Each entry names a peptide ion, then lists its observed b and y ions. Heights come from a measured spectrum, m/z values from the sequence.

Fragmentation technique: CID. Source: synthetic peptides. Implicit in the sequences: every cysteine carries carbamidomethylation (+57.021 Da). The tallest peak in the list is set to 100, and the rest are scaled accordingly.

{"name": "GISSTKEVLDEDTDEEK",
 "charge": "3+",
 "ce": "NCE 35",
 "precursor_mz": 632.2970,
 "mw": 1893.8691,
 "MZ": [258.145,276.155,401.719,405.198,433.175,458.261,490.688,515.774,520.225,547.230,580.296,596.764,621.273,688.333,703.362,725.333,736.300,745.846,775.857,802.430,810.368,819.373,862.889,865.342,874.889,915.515,980.369,1030.542,1093.453],
 "height": [2,2,2,2,2,7,7,5,3,8,11,2,11,5,2,4,14,2,5,11,5,6,100,9,5,7,16,2,2],
 "annotation": ["b3","y2","b8(2+)","y3","y7(2+)","b9(2+)","y8(2+)","b10(2+)","y4","y9(2+)","b11(2+)","y10(2+)","y5","b13(2+)","b7","y12(2+)","y6","b14(2+)","y13(2+)","b8","b15(2+)","y14(2+)","y15(2+)","y7","b16(2+)","b9","y8","b10","y9"]}

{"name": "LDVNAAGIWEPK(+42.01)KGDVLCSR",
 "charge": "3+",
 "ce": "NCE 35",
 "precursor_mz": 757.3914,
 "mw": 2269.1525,
 "MZ": [229.118,268.136,328.187,422.182,442.230,467.742,513.267,535.266,552.795,584.304,601.322,634.334,641.325,665.843,749.361,806.383,815.424,818.920,843.935,868.454,879.454,914.972,924.996,934.477,940.489,971.994,1021.528,1069.531,1079.042,1201.636,1336.690],
 "height": [1,3,3,3,3,7,12,5,1,11,41,7,4,13,2,9,11,2,100,2,98,32,2,5,6,63,44,7,12,3,4],
 "annotation": ["b2","y4(2+)","b3","y3","b4","y8(2+)","b5","y4","y9(2+)","b6","y10(2+)","y5","b7","y11(2+)","y6","y7","y13(2+)","b15(2+)","y14(2+)","b16(2+)","y15(2+)","y16(2+)","b17(2+)","y8","b9","y17(2+)","y18(2+)","b10","y19(2+)","y10","b12"]}

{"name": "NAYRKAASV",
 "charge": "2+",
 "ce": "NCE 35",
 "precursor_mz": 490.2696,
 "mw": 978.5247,
 "MZ": [186.087,205.118,276.155,316.198,317.177,347.193,349.151,352.696,388.214,397.730,431.730,433.248,475.287,505.252,631.389,633.347,704.384,775.421,794.452,862.453,865.489],
 "height": [33,48,11,3,1,4,26,18,49,77,100,65,28,13,27,35,58,70,75,4,3],
 "annotation": ["b2","y2","y3","y6(2+)","b5(2+)","y4","b3","b6(2+)","b7(2+)","y7(2+)","b8(2+)","y8(2+)","y5","b4","y6","b5","b6","b7","y7","b8","y8"]}

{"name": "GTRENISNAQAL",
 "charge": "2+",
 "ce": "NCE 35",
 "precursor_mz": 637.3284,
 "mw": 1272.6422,
 "MZ": [203.139,315.178,331.198,402.235,444.220,472.233,516.278,536.263,558.263,571.781,603.310,671.347,716.394,758.379,830.437,872.422,943.459,959.479,1071.518],
 "height": [3,2,4,4,2,8,6,38,19,100,19,32,2,10,1,13,15,2,18],
 "annotation": ["y2","b3","y3","y4","b4","b9(2+)","y5","b10(2+)","b5","b11(2+)","y6","b6","y7","b7","y8","b8","b9","y9","b10"]}

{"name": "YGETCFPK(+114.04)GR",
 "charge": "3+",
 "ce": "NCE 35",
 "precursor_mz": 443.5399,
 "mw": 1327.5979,
 "MZ": [175.119,221.092,232.140,286.169,350.135,359.703,451.182,474.278,490.243,549.240,554.764,571.331,583.275,611.213,718.399,758.281],
 "height": [2,9,11,95,6,22,2,12,18,2,16,100,39,44,5,10],
 "annotation": ["y1","b2","y2","y4(2+)","b3","y5(2+)","b4","y3","y7(2+)","b8(2+)","y8(2+)","y4","y9(2+)","b5","y5","b6"]}

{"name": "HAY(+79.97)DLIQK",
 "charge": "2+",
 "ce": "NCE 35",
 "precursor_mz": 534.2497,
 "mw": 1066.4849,
 "MZ": [209.103,275.171,388.255,397.168,430.202,452.133,461.197,465.720,501.340,567.160,616.366,680.244,793.328,859.396,921.387,930.433],
 "height": [19,21,7,5,2,8,10,2,49,51,7,47,100,47,57,41],
 "annotation": ["b2","y2","y3","b6(2+)","y6(2+)","b3","b7(2+)","y7(2+)","y4","b4","y5","b5","b6","y6","b7","y7"]}

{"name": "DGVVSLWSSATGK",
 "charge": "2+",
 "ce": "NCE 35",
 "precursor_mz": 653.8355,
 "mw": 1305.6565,
 "MZ": [204.134,272.124,305.182,371.193,376.219,458.225,463.251,518.277,550.283,567.811,571.309,596.322,736.362,757.388,844.420,849.446,931.452,936.479,1002.489,1035.547,1103.537,1160.558],
 "height": [4,34,9,21,10,8,22,15,44,3,24,2,93,26,15,27,6,100,7,74,11,1],
 "annotation": ["y2","b3","y3","b4","y4","b5","y5","y10(2+)","y6","y11(2+)","b6","y12(2+)","y7","b7","b8","y8","b9","y9","b10","y10","b11","b12"]}

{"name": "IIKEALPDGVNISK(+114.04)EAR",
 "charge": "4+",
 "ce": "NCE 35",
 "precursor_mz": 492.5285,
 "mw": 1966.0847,
 "MZ": [227.175,246.156,334.721,352.688,383.247,409.230,433.893,440.761,466.251,471.588,544.296,555.350,574.653,575.827,580.979,601.810,617.337,618.674,650.336,668.434,704.369],
 "height": [2,1,9,1,1,1,100,1,1,1,5,4,1,1,31,6,1,7,62,20,1],
 "annotation": ["b2","y2","b6(2+)","y5(2+)","b7(2+)","y6(2+)","y11(3+)","b8(2+)","y7(2+)","y12(3+)","y9(2+)","b5","b15(3+)","b11(2+)","y15(3+)","y10(2+)","y4","y16(3+)","y11(2+)","b6","y5"]}

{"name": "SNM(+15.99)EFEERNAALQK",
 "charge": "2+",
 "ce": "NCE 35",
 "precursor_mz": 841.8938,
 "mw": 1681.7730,
 "MZ": [603.317,648.270,704.812,768.841,800.474,929.516,1058.559,1205.627,1224.495,1295.532,1408.616,1536.675],
 "height": [20,20,20,20,60,40,20,20,40,60,100,20],
 "annotation": ["y10(2+)","b11(2+)","b12(2+)","b13(2+)","y7","y8","y9","y10","b10","b11","b12","b13"]}

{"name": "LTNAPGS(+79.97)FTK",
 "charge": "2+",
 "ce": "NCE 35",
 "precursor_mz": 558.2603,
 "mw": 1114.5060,
 "MZ": [215.139,248.160,329.182,358.654,394.173,395.229,400.219,451.194,497.272,501.718,619.249,716.302,787.339,901.382,969.408,1002.429],
 "height": [19,1,7,2,10,3,43,100,2,11,8,91,16,36,2,2],
 "annotation": ["b2","y2","b3","y6(2+)","y7(2+)","y3","b4","y8(2+)","b5","y9(2+)","y5","y6","y7","y8","b9","y9"]}

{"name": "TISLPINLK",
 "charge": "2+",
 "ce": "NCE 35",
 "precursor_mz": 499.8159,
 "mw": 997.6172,
 "MZ": [147.113,215.139,244.166,260.197,302.171,392.750,415.255,449.292,487.324,584.377,697.461,784.493,852.519],
 "height": [1,28,1,2,3,2,4,1,6,20,4,100,1],
 "annotation": ["y1","b2","y4(2+)","y2","b3","y7(2+)","b4","y8(2+)","y4","y5","y6","y7","b8"]}

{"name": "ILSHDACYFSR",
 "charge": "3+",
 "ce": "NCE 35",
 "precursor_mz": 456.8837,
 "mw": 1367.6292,
 "MZ": [175.119,227.175,262.151,283.650,286.645,319.169,366.660,399.184,409.219,480.716,528.222,554.250,572.283,628.280,637.330,732.313,797.361,960.424],
 "height": [1,6,6,2,4,1,3,7,19,3,1,3,100,19,2,2,5,1],
 "annotation": ["y1","b2","y2","b5(2+)","y4(2+)","b6(2+)","y5(2+)","b7(2+)","y3","b8(2+)","y8(2+)","b9(2+)","y4","y10(2+)","b6","y5","b7","b8"]}

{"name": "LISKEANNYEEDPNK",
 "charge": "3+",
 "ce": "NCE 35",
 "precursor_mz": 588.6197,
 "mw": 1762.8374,
 "MZ": [227.175,301.643,314.207,358.208,366.164,378.716,435.738,447.696,473.235,504.717,517.269,561.739,571.345,581.791,602.278,642.382,646.312,703.825,725.826,731.321,752.352,756.425,769.342,809.373,825.884,870.468,894.384,1033.531],
 "height": [16,2,2,13,3,1,5,8,9,5,27,4,10,13,23,2,8,12,2,55,4,4,100,2,7,9,8,2],
 "annotation": ["b2","y5(2+)","b3","y3","y6(2+)","b7(2+)","b8(2+)","y7(2+)","y4","y8(2+)","b9(2+)","y9(2+)","b5","b10(2+)","y5","b6","b11(2+)","b12(2+)","y12(2+)","y6","b13(2+)","b7","y13(2+)","b14(2+)","y14(2+)","b8","y7","b9"]}